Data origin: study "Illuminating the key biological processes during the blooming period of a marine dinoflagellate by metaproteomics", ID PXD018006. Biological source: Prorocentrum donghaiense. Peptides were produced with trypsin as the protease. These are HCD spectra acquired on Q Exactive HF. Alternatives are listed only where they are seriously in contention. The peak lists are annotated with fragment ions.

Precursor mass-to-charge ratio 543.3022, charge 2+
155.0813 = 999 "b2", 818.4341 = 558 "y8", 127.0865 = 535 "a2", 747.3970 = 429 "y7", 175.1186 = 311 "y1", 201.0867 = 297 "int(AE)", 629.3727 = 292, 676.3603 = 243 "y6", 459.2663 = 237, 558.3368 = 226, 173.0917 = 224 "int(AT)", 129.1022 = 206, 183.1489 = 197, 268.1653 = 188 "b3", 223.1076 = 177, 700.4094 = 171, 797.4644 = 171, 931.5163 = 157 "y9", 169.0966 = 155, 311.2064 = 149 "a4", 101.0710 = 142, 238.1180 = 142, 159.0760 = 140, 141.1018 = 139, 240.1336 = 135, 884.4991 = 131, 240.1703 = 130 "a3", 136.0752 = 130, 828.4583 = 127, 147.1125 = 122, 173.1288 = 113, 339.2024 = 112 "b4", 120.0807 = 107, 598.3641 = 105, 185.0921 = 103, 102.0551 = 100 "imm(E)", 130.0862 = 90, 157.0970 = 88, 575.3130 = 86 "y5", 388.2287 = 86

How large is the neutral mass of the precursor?
1084.590 Da, i.e. (m/z − 1.00728) × 2.

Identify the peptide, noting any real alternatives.
GPIAATAETVR
Conf.: firm

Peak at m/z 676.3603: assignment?
The ion y6 accounts for m/z 676.3603: the last 6 residues (TAETVR), charge 1+.